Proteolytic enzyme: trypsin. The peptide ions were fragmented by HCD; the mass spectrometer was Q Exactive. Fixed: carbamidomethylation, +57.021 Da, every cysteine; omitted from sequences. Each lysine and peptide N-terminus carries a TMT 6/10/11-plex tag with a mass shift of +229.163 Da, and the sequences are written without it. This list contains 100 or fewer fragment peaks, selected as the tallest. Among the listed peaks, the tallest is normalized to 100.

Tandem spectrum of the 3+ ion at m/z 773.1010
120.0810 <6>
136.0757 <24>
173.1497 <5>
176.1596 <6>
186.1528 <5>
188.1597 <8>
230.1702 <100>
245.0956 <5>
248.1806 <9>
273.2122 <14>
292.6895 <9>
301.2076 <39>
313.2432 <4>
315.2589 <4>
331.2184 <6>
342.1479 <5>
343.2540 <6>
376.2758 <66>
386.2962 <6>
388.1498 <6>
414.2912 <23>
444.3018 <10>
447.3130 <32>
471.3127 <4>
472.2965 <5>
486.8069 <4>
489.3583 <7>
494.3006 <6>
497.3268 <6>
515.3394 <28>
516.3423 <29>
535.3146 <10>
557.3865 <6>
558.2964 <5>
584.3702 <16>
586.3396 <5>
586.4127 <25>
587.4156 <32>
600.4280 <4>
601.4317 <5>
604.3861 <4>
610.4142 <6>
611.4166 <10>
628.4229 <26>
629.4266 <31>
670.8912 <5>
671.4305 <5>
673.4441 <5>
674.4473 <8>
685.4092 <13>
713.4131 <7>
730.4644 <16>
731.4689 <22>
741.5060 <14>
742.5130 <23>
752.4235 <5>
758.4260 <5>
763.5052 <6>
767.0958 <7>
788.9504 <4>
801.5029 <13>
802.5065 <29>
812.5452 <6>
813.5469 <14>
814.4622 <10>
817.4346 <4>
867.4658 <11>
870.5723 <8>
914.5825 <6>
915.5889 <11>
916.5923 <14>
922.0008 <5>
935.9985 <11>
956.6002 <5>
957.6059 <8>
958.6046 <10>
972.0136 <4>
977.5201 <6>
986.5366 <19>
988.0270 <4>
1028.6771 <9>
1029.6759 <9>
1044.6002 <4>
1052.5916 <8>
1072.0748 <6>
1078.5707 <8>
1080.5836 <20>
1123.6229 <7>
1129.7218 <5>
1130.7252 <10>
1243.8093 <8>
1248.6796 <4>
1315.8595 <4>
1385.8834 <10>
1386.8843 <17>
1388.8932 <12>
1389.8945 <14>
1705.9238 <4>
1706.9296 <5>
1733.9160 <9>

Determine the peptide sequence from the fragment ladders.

Precursor m/z 773.1010, charge 3+, neutral mass 2316.281 Da.

Reading from the C-terminal end, the y series starts at water plus a proton (19.018):
y1 376.2758: +357.2580 = K(+229.16)
y2 447.3130: +71.0372 = A
y3 584.3702: +137.0572 = H
y4 713.4131: +129.0429 = E
y5 814.4622: +101.0491 = T
y6 977.5201: +163.0579 = Y
y7 1078.5707: +101.0506 = T
y9 1248.6796: +170.1089 = perhaps A + V, or G + L/I (order unknown)
Whole peptide (MH+) minus the last y ion: 1068.61 = residues left unassigned

With a proton (1.007) as the starting point, the b ladder from the N-terminus reads:
b1 343.2540: +342.2467 = L/I with the terminal +229.16
b2 472.2965: +129.0425 = E
b3 586.3396: +114.0431 = N
b4 685.4092: +99.0696 = V
b ion 1733.9160: +1048.5068 = residues left unassigned
Difference between MH+ less water and the last b ion: 565.36 = residues left unassigned

From b 685.4092, y 1248.6796 and the neutral mass: 384.21 = residues left unassigned

Combined: LENV{384.21}{170.1089}TYTEHAK. These steps give only the mass of each gap. Leu and Ile weigh the same, so both are written L.

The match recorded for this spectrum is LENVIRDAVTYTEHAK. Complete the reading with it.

IRD weighs 384.212, for the gap of 384.21.
AV weighs 170.106, for the gap of 170.1089.
The whole peptide comes to 2316.284 Da, against 2316.281 measured.

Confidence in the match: 99%
Peak labels: immonium Y = 136.0757, intact tag = 230.1702, y3²⁺ = 292.6895, a1 = 315.2589, b1 = 343.2540, y1 = 376.2758, a2 = 444.3018, y2 = 447.3130, b2 = 472.2965, b7²⁺ = 535.3146, y3 = 584.3702, b3 = 586.3396, b10²⁺ = 670.8912, b4 = 685.4092, y4 = 713.4131, b11²⁺ = 752.4235, precursor-H2O³⁺ = 767.0958, y5 = 814.4622, b13²⁺ = 867.4658, b14²⁺ = 935.9985, y6 = 977.5201, y15²⁺ = 988.0270, b7-NH3 = 1052.5916, y7 = 1078.5707, b8-NH3 = 1123.6229, y9 = 1248.6796, a13 = 1705.9238, a13 isotope = 1706.9296, b13 = 1733.9160